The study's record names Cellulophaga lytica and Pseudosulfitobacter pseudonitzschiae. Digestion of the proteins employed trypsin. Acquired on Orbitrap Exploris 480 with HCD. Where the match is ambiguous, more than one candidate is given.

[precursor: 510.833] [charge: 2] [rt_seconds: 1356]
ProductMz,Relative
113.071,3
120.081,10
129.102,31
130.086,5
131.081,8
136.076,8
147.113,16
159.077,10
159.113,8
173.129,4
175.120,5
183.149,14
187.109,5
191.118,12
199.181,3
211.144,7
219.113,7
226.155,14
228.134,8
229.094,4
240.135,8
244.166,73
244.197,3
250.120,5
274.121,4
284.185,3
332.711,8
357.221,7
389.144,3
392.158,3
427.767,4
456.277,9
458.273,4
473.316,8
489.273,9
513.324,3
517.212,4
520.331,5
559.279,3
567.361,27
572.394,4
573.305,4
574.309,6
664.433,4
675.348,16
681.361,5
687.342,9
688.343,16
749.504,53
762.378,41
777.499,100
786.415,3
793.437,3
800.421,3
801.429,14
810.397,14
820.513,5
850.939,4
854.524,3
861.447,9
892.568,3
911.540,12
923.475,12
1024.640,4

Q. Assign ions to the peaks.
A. y1-H2O 129.102; y1-NH3 130.086; y1 147.113; a2 173.129; y2-H2O 226.155; y2 244.166; b5^2 284.185; b6^2 332.711; b3 357.221; b5 567.361; y6 664.433; a7 749.504; b7 777.499

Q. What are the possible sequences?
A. SLRPLPLPK (prob. 99%)

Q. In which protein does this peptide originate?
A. Lysine--tRNA ligase (lysS, F0RBA9, Cellulophaga lytica), residues 135 to 143.

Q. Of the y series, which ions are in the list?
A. y1, y2 and y6.

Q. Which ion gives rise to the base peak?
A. m/z 777.499 is identified as b7, representing the first 7 residues (SLRPLPL), charge 1+.

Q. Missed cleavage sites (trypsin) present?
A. None were missed.